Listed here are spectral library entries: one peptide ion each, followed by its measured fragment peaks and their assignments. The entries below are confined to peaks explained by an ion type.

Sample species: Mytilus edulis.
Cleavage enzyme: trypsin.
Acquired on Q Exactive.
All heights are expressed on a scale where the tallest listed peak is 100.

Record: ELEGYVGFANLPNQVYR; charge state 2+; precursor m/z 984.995
136.0754 17 immonium Y
175.1182 8 y(1)
187.0712 14 int(EG)
193.0964 2 int(GY-CO)
205.0970 1 int(GF)
212.1024 2 int(PN)
215.1380 14 a(2)
221.0906 2 int(GY)
225.1225 12 b(2)-H2O
235.1442 2 int(YV-CO)
243.1331 8 b(2)
263.1372 1 int(YV)
300.1535 6 int(LEG)
320.1583 2 int(GYV)
332.1209 2 int(EGY-H2O)
338.1812 7 y(2)
340.1599 9 int(PNQ)
350.1332 10 int(EGY)
354.1651 3 b(3)-H2O
411.1852 9 b(4)-H2O
437.2518 6 y(3)
439.2285 3 int(NLPN)
564.2642 8 a(5)
574.2505 6 b(5)-H2O
592.2549 3 b(5)
679.3563 2 y(5)
759.3772 8 y(6)-NH3
776.4015 68 y(6)
889.4857 16 y(7)
1003.5348 29 y(8)
1074.5665 33 y(9)
1221.6259 20 y(10)
1261.6302 6 y(11)-NH3
1262.6260 6 y(11)-NH3 isotope
1278.6532 100 y(11)
1377.7251 42 y(12)
1540.7944 3 y(13)
1541.7991 4 y(13) isotope
1597.8083 9 y(14)
1598.8068 12 y(14) isotope
Posterior probability: 99%

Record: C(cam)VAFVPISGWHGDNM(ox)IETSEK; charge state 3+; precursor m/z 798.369
169.1327 2 int(VP-CO)
183.1486 13 int(PI-CO)
191.1173 10 int(AF-CO)
197.1279 2 int(VP)
201.1229 3 int(IS)
211.1432 6 int(PI)
219.1119 15 int(AF)
232.1106 100 a(2)
258.1436 5 y(2)-H2O
260.1054 41 b(2)
276.1544 5 y(2)
298.1748 5 int(PIS)
313.1319 2 b(3)-H2O
318.1796 8 int(VAF)
331.1422 53 b(3)
355.1964 4 int(PISG)
363.1861 11 y(3)
450.2148 5 a(4)
460.1991 2 b(4)-H2O
464.2337 18 y(4)
468.1976 5 int(SGWH)
478.2098 11 b(4)
541.2758 5 int(PISGW)
575.2615 2 y(5)-H2O
593.2766 10 y(5)
606.7738 2 y(11)-CH4SO++
638.7722 5 y(11)++
771.8396 6 y(14)-CH4SO++
803.8392 7 y(14)++
804.3415 8 y(14)++ isotope
876.9113 21 y(16)-CH4SO++
877.4105 27 y(16)-CH4SO++ isotope
900.3979 6 y(16)-NH3++
900.9139 2 b(16)++
903.4370 3 y(8)-CH4SO
908.9097 34 y(16)++
958.4383 5 y(17)++
967.4357 3 y(8)
1067.4962 2 y(19)++
1075.4879 16 y(10)-CH4SO
1082.4703 2 y(9)
1139.4865 16 y(10)
1212.5486 13 y(11)-CH4SO
1276.5430 14 y(11)
1455.6498 6 y(13)-CH4SO
1542.6720 8 y(14)-CH4SO
Posterior probability: 99%

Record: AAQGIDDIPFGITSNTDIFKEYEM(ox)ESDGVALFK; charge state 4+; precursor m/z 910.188
257.1231 9 int(AQG)
276.1686 19 y(2)-H2O
294.1812 100 y(2)
299.1712 8 int(QGI)
302.1479 99 int(PFG)
311.1335 8 b(4)-NH3
328.1604 55 b(4)
344.1436 13 int(IDD)
401.1672 16 int(GIDD)
407.2637 20 y(3)
413.2507 29 a(5)
415.2334 42 int(IPFG)
441.2440 15 b(5)
478.3033 78 y(4)
516.2803 15 int(PFGIT)
634.3865 75 y(6)
653.2923 11 b(7)-H2O
671.2988 73 b(7)
749.4206 19 y(7)
756.3843 16 a(8)
766.3695 19 b(8)-H2O
767.3609 18 b(8)-NH3
784.3819 62 b(8)
831.3851 13 y(14)++
836.4506 56 y(8)
952.4580 13 y(16)-H2O++
965.4912 15 y(9)
1018.9816 11 y(17)++
1048.5283 15 y(10)-CH4SO
1085.5155 47 b(11)
1112.5151 35 y(10)
1126.5126 32 y(19)++
1138.0421 18 y(20)-CH4SO++
1161.5354 14 y(20)-NH3++
1170.0333 15 y(20)++
1170.5348 42 y(20)++ isotope
1188.5675 18 y(21)-CH4SO++
1189.0610 30 y(21)-CH4SO++ isotope
1211.5454 16 y(21)-H2O++
1220.5493 17 y(21)++
1241.5886 20 y(11)
1340.6394 13 y(12)-CH4SO
1404.6422 15 y(12)
1469.6769 29 y(13)-CH4SO
1470.6754 33 y(13)-CH4SO isotope
1533.6514 38 y(13)
Posterior probability: 99%